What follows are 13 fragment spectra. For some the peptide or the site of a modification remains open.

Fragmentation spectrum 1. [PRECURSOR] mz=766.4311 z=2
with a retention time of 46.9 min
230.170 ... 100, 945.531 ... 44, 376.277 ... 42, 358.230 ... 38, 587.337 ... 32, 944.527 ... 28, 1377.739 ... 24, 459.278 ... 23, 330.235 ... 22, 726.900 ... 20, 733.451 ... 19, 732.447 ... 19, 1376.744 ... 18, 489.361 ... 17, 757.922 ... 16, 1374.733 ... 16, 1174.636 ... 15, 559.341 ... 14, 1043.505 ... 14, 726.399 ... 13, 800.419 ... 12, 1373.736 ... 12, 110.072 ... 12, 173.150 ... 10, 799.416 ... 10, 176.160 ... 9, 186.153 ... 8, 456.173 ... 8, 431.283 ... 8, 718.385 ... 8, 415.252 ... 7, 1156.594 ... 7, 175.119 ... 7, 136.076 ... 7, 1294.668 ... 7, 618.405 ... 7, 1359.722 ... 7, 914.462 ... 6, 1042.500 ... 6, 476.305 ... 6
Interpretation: (+229.16)-QTQPDNEIK(+229.16) with an M+1 precursor (very strong)
Modifications: a TMT 6/10/11-plex tag on the N-terminus and a TMT 6/10/11-plex tag on K9 | Share of listed intensity explained: 67% | Protein's organism: Drosophila melanogaster
Fragment ions: {"y1": 376.28, "y2": 489.36, "y3": 618.41, "y4": 732.45, "y6": 944.53, "b1": 358.23, "b2": 459.28, "b3": 587.34, "b5": 799.42, "b7": 1042.50, "a1": 330.24, "a2": 431.28, "a3": 559.34, "int. PDNE": 456.17, "tag ion": 230.17, "y4 M+1": 733.45, "b5 M+1": 800.42, "y6 M+1": 945.53, "b7 M+1": 1043.51}

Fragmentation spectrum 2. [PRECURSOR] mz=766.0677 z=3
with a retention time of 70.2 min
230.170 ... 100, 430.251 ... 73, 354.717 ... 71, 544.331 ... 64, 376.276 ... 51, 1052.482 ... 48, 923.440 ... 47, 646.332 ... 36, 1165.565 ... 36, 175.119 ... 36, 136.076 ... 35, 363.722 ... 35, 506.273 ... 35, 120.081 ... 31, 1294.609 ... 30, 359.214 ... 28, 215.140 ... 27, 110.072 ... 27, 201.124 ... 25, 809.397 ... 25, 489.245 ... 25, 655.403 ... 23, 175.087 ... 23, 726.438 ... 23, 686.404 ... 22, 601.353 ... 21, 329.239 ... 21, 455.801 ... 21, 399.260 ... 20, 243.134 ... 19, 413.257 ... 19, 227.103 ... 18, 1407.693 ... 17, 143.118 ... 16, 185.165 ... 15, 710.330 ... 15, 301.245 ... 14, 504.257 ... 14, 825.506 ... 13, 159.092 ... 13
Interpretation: EAPK(+229.16)AVIELENYGM(+15.99)PFSR (moderate)
Fragment ions: {"y1": 175.12, "y4": 506.27, "y6": 710.33, "b4": 655.40, "b5": 726.44, "b5^2": 363.72, "b6": 825.51, "b6^2": 413.26, "y4-NH3": 489.25, "y6-CH4SO": 646.33, "y7-CH4SO": 809.40, "y8-CH4SO": 923.44, "y9-CH4SO": 1052.48, "y10-CH4SO": 1165.57, "y11-CH4SO": 1294.61, "y12-CH4SO": 1407.69, "b5-H2O^2": 354.72, "F immonium": 120.08, "Y immonium": 136.08, "tag ion": 230.17}

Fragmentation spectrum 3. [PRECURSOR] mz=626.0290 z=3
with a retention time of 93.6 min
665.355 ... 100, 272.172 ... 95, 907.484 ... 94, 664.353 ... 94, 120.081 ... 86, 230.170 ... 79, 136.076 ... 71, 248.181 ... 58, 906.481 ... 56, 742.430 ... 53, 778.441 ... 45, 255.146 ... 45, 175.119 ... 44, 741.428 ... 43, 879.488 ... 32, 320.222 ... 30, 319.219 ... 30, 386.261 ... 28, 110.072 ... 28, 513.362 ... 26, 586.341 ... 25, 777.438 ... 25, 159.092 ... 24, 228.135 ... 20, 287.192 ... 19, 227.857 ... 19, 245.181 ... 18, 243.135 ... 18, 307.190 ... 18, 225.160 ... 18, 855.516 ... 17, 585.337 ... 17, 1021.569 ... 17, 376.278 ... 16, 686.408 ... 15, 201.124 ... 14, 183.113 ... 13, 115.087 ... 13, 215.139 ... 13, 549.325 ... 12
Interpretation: (+229.16)-GVYDLELLGVALEPR with an M+3 precursor (very strong)
Modifications: a TMT 6/10/11-plex tag on the N-terminus | Share of listed intensity explained: 65%
Fragment ions: {"y1": 175.12, "y2": 272.17, "y5": 585.34, "y7": 741.43, "b1": 287.19, "b2": 386.26, "b3": 549.33, "b4": 664.35, "b5": 777.44, "b6": 906.48, "y2-NH3": 255.15, "int. GVA": 228.14, "Y immonium": 136.08, "tag ion": 230.17, "y5 M+1": 586.34, "b4 M+1": 665.36, "y7 M+1": 742.43, "b5 M+1": 778.44, "b6 M+1": 907.48}

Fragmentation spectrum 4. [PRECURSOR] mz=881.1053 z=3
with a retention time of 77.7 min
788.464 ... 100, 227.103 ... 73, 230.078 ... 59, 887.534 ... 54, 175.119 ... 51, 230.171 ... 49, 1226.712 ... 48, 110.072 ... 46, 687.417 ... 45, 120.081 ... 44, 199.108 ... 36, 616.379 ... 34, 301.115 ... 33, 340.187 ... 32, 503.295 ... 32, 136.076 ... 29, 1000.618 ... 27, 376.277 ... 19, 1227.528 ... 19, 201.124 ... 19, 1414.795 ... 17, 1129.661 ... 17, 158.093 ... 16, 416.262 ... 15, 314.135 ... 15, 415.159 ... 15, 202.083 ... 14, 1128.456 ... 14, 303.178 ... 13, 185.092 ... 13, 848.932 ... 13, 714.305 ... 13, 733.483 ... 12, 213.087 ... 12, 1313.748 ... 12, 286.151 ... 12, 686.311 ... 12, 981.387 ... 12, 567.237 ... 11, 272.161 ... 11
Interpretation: NDANPATHC(+57.02)FVTSPELVTALSIAGR (very strong)
Modifications: carbamidomethylation on C9 | Share of listed intensity explained: 87% | Protein's organism: Drosophila melanogaster
Fragment ions: {"y1": 175.12, "y3": 303.18, "y4": 416.26, "y5": 503.30, "y6": 616.38, "y7": 687.42, "y8": 788.46, "y9": 887.53, "y10": 1000.62, "y11": 1129.66, "y12": 1226.71, "y13": 1313.75, "y14": 1414.80, "b2": 230.08, "b3": 301.12, "b4": 415.16, "b9": 981.39, "b10": 1128.46, "b11": 1227.53, "y1-NH3": 158.09, "y3-NH3": 286.15, "a2": 202.08, "int. SP": 185.09, "int. PE-CO": 199.11, "int. VT": 201.12, "int. PE": 227.10, "int. VTA": 272.16, "int. SPE": 314.14, "int. PEL": 340.19, "int. PATHC(+57.02)": 567.24, "int. PATHC(+57.02)F": 714.31, "H immonium": 110.07, "F immonium": 120.08}

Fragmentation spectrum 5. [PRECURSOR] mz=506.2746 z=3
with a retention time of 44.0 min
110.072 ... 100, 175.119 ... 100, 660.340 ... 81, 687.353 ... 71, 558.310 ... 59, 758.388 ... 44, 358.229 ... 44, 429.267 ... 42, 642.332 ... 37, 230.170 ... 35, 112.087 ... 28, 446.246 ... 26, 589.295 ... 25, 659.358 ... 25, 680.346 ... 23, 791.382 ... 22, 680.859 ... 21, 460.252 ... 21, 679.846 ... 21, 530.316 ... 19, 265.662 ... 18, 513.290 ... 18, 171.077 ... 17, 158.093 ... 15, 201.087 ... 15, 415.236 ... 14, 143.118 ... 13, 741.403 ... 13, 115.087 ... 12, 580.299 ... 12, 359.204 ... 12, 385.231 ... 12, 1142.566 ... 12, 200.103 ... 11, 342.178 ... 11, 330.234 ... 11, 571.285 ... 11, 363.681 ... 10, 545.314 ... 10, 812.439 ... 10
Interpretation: (+229.16)-QAEEAVEQARR with an M+1 precursor (very strong)
Modifications: a TMT 6/10/11-plex tag on the N-terminus | Share of listed intensity explained: 59% | Protein's organism: Drosophila melanogaster
Fragment ions: {"y1": 175.12, "y4": 530.32, "y4^2": 265.66, "y5": 659.36, "y7^2": 415.24, "b1": 358.23, "b2": 429.27, "b3": 558.31, "b4": 687.35, "b5": 758.39, "y1-NH3": 158.09, "y3-NH3": 385.23, "y4-NH3": 513.29, "y5-NH3": 642.33, "y6-NH3": 741.40, "y7-NH3": 812.44, "y10-NH3^2": 571.29, "a1": 330.23, "int. QA": 200.10, "int. AE": 201.09, "R-NH3 immonium": 112.09, "tag ion": 230.17}

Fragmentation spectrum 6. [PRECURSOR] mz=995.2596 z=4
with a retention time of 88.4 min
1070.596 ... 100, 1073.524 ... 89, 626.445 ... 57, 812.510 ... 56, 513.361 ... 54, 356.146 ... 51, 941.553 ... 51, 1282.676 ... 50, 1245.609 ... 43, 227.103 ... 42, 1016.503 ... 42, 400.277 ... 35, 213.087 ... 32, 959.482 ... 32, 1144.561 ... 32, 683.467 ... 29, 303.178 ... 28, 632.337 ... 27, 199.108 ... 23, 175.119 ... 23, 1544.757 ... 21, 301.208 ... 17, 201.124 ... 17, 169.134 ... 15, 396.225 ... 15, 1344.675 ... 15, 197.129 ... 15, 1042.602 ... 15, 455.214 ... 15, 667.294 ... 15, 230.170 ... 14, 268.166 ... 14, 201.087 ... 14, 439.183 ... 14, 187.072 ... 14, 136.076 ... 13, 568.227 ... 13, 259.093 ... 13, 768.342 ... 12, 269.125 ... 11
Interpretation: (+229.16)-AVLLGEEEPDPEEVTPVAQSIAEVTAGGPTESLEQR with an M+1 precursor (very strong)
Modifications: a TMT 6/10/11-plex tag on the N-terminus | Share of listed intensity explained: 97% | Protein's organism: Drosophila melanogaster
Fragment ions: {"y1": 175.12, "y2": 303.18, "y5": 632.34, "y8": 959.48, "y9": 1016.50, "y10": 1073.52, "y11": 1144.56, "y12": 1245.61, "y13": 1344.68, "y15": 1544.76, "b1": 301.21, "b2": 400.28, "b3": 513.36, "b4": 626.45, "b5": 683.47, "b6": 812.51, "b7": 941.55, "b8": 1070.60, "b10": 1282.68, "a8": 1042.60, "int. PV-CO": 169.13, "int. GE": 187.07, "int. PV": 197.13, "int. TP": 199.11, "int. AE": 201.09, "int. VT": 201.12, "int. PD": 213.09, "int. EP": 227.10, "int. EE": 259.09, "int. PVA": 268.17, "int. EEP": 356.15, "int. PVAQ": 396.23, "int. EPDP": 439.18, "int. PEEV": 455.21, "int. PDPEE": 568.23, "int. PDPEEV": 667.29, "tag ion": 230.17}

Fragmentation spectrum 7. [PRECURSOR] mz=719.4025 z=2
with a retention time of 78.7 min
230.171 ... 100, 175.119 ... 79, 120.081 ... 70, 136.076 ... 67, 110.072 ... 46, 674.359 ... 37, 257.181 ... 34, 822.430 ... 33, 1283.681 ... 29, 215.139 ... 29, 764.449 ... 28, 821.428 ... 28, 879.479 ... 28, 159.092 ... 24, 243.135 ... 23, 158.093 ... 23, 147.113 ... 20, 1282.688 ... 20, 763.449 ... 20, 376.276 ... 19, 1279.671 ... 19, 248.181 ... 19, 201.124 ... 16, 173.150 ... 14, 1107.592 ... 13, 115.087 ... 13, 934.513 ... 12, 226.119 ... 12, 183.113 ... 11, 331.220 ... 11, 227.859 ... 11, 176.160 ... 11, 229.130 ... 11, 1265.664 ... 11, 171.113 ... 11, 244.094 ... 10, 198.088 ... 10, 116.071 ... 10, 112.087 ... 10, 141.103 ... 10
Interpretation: (+229.16)-TLDDFILGSAR with an M+1 precursor (very strong)
Modifications: a TMT 6/10/11-plex tag on the N-terminus | Share of listed intensity explained: 46%
Fragment ions: {"y1": 175.12, "y7": 763.45, "b1": 331.22, "b4": 674.36, "b5": 821.43, "b6": 934.51, "y1-NH3": 158.09, "y2-NH3": 229.13, "R-NH3 immonium": 112.09, "F immonium": 120.08, "tag ion": 230.17, "y7 M+1": 764.45, "b5 M+1": 822.43}

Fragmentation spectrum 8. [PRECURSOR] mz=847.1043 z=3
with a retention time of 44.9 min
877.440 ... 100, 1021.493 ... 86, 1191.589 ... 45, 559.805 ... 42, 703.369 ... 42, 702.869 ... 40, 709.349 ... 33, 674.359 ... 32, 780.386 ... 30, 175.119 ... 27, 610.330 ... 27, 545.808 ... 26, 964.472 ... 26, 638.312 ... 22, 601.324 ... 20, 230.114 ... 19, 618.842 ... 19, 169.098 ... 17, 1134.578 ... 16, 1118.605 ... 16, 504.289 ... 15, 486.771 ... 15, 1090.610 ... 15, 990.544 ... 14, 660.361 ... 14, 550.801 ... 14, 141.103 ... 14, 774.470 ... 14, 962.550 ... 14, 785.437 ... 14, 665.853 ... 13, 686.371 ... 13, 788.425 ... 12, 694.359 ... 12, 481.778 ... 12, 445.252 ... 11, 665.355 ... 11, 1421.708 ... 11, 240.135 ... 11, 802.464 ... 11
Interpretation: (+229.16)-RSETVSTQTQGLGSPAASSSTTR with an M+1 precursor (very strong)
Modifications: a TMT 6/10/11-plex tag on the N-terminus | Share of listed intensity explained: 89%
Fragment ions: {"y1": 175.12, "y6": 638.31, "y7": 709.35, "y8": 780.39, "y9": 877.44, "y10": 964.47, "y11": 1021.49, "y12": 1134.58, "y13": 1191.59, "b5": 802.46, "b6^2": 445.25, "b7": 990.54, "b8": 1118.61, "b8^2": 559.81, "b9^2": 610.33, "b10^2": 674.36, "b11^2": 702.87, "b4-NH3": 686.37, "b5-NH3": 785.44, "b7-H2O^2": 486.77, "b8-H2O^2": 550.80, "b9-H2O^2": 601.32, "b10-H2O^2": 665.36, "b11-NH3^2": 694.36, "a5": 774.47, "a7": 962.55, "a8": 1090.61, "int. PA-CO": 141.10, "int. PA": 169.10, "int. TQ": 230.11, "int. PAA": 240.14, "b10-H2O^2 M+1": 665.85, "b11^2 M+1": 703.37}

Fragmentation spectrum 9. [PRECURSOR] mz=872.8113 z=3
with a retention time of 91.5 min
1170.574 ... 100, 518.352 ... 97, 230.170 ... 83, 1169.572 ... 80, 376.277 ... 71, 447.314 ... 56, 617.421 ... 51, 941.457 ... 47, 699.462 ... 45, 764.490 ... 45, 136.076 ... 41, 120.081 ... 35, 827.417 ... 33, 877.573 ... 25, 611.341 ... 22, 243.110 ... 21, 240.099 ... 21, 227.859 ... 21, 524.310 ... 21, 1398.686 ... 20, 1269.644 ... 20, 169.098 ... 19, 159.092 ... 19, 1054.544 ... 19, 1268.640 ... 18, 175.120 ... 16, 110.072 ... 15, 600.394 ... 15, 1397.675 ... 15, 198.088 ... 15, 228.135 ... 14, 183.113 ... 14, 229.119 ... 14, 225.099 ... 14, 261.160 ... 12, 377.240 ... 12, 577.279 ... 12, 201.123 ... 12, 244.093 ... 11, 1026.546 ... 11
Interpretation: (+229.16)-FFSTDNLDVEQNVLFVAAK(+229.16) with an M+1 precursor (very strong)
Modifications: a TMT 6/10/11-plex tag on the N-terminus and a TMT 6/10/11-plex tag on K19 | Share of listed intensity explained: 79% | Protein's organism: Drosophila melanogaster
Fragment ions: {"y1": 376.28, "y2": 447.31, "y3": 518.35, "y4": 617.42, "y5": 764.49, "y6": 877.57, "b1": 377.24, "b2": 524.31, "b3": 611.34, "b5": 827.42, "b6": 941.46, "b7": 1054.54, "b8": 1169.57, "b9": 1268.64, "b10": 1397.68, "y4-NH3": 600.39, "a7": 1026.55, "int. LD-CO": 201.12, "int. NL": 228.14, "int. LD": 229.12, "int. QN": 243.11, "int. LF": 261.16, "F immonium": 120.08, "tag ion": 230.17, "b8 M+1": 1170.57, "b9 M+1": 1269.64, "b10 M+1": 1398.69}

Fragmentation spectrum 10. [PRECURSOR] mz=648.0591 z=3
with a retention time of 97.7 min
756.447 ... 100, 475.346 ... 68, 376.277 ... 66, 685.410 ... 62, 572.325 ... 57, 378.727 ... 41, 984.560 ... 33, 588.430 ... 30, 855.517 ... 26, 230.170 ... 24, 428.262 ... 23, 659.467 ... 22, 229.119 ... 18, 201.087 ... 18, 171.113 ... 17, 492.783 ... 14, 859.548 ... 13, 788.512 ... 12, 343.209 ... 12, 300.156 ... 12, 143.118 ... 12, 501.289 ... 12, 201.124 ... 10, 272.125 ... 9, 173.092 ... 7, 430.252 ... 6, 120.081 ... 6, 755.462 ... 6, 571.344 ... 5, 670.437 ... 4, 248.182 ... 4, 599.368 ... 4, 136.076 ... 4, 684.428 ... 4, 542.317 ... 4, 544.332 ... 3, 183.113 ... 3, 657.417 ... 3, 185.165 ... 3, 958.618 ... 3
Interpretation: (+229.16)-AQ(+0.98)AAIAVEVAEALVK(+229.16) (very strong)
Modifications: a TMT 6/10/11-plex tag on the N-terminus, deamidation on Q2 and a TMT 6/10/11-plex tag on K15 | Share of listed intensity explained: 82% | Protein's organism: Drosophila melanogaster
Fragment ions: {"y1": 376.28, "y2": 475.35, "y3": 588.43, "y4": 659.47, "y5": 788.51, "y6": 859.55, "y7": 958.62, "y8^2": 544.33, "b2": 430.25, "b3": 501.29, "b4": 572.33, "b5": 685.41, "b6": 756.45, "b7": 855.52, "b8": 984.56, "a5": 657.42, "int. AV-CO": 143.12, "int. AV": 171.11, "int. Q(+0.98)A-CO": 173.09, "int. Q(+0.98)A": 201.09, "int. VE-CO": 201.12, "int. VE": 229.12, "int. Q(+0.98)AA": 272.13, "int. AVE": 300.16, "tag ion": 230.17}

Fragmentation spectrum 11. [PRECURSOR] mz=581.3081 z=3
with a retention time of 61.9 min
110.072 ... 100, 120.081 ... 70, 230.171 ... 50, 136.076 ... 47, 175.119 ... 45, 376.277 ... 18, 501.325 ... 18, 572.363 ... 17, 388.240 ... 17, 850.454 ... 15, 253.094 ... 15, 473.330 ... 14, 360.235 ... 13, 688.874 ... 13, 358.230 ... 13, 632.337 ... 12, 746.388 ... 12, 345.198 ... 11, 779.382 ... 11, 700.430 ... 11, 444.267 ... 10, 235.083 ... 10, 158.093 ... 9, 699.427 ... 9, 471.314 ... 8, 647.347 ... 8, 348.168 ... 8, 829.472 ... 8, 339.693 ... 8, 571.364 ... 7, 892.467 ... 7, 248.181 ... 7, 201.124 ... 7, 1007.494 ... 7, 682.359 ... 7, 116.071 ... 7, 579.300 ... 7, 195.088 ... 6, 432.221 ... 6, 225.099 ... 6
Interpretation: (+229.16)-GTIAYDID(-18.01)HIQER (strong)
Modifications: a TMT 6/10/11-plex tag on the N-terminus and dehydration on D8 | Share of listed intensity explained: 58% | Protein's organism: Drosophila melanogaster
Fragment ions: {"y1": 175.12, "y3": 432.22, "y5": 682.36, "y6": 779.38, "y7": 892.47, "y8": 1007.49, "b2": 388.24, "b3": 501.33, "b4": 572.36, "b6": 850.45, "y1-NH3": 158.09, "a3": 473.33, "int. D(-18.01)H": 235.08, "int. ID(-18.01)H": 348.17, "H immonium": 110.07, "Y immonium": 136.08, "tag ion": 230.17}

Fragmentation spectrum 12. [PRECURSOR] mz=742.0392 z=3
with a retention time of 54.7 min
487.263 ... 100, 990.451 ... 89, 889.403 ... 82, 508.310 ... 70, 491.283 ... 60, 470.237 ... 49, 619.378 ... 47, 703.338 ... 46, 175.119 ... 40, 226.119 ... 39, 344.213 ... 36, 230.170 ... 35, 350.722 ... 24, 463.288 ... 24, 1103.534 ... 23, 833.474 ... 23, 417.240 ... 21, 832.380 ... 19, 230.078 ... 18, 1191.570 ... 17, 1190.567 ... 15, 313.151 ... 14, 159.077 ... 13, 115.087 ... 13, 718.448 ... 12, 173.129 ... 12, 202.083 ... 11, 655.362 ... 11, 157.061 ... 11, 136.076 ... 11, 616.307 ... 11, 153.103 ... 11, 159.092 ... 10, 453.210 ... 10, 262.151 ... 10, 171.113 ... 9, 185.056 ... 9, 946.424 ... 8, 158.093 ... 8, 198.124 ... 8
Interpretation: NFK(+229.16)VDNSSLTGESEPQSR (very strong)
Modifications: a TMT 6/10/11-plex tag on K3 | Share of listed intensity explained: 72%
Fragment ions: {"y1": 175.12, "y2": 262.15, "y4": 487.26, "y5": 616.31, "y6": 703.34, "y7": 832.38, "y8": 889.40, "y9": 990.45, "y10": 1103.53, "y11": 1190.57, "b3": 619.38, "b4": 718.45, "b5": 833.47, "b5^2": 417.24, "y1-NH3": 158.09, "y4-NH3": 470.24, "b4-H2O^2": 350.72, "int. TG": 159.08, "int. PQ-CO": 198.12, "int. NS": 202.08, "int. PQ": 226.12, "int. DN": 230.08, "int. PQS": 313.15, "tag ion": 230.17, "y11 M+1": 1191.57}

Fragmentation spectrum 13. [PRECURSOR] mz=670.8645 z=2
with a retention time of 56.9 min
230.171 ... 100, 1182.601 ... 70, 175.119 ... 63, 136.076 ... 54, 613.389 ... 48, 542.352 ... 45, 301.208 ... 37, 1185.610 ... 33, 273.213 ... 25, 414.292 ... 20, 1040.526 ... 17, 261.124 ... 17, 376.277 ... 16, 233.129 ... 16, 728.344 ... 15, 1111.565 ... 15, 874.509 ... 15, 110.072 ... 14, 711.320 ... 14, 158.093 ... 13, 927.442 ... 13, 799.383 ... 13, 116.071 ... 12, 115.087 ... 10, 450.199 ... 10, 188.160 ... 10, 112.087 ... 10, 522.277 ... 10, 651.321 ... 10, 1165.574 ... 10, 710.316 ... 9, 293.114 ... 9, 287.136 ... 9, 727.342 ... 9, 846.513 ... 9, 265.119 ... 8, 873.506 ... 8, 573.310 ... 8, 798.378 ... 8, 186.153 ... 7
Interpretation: (+229.16)-ALQAPYYER with an M+1 precursor (very strong)
Modifications: a TMT 6/10/11-plex tag on the N-terminus | Share of listed intensity explained: 69% | Protein's organism: Drosophila melanogaster
Fragment ions: {"y1": 175.12, "y5": 727.34, "y6": 798.38, "b1": 301.21, "b2": 414.29, "b3": 542.35, "b4": 613.39, "b6": 873.51, "y1-NH3": 158.09, "y2-NH3": 287.14, "y3-NH3": 450.20, "y5-NH3": 710.32, "a1": 273.21, "int. PY-CO": 233.13, "int. PY": 261.12, "int. YE-CO": 265.12, "int. YE": 293.11, "R-NH3 immonium": 112.09, "Y immonium": 136.08, "tag ion": 230.17, "y5-NH3 M+1": 711.32, "y5 M+1": 728.34, "y6 M+1": 799.38, "b6 M+1": 874.51}

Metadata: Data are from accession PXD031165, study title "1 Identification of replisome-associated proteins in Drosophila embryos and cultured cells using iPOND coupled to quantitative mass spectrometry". The sample material stems from Drosophila melanogaster. Experimental condition: extract: iPOND streptavidin pull-down of EdU-labelled nascent chromatin; multiplexed conditions: EdU pulse and thymidine chase replicates. Cleavage enzyme: trypsin. The method of fragmentation was HCD.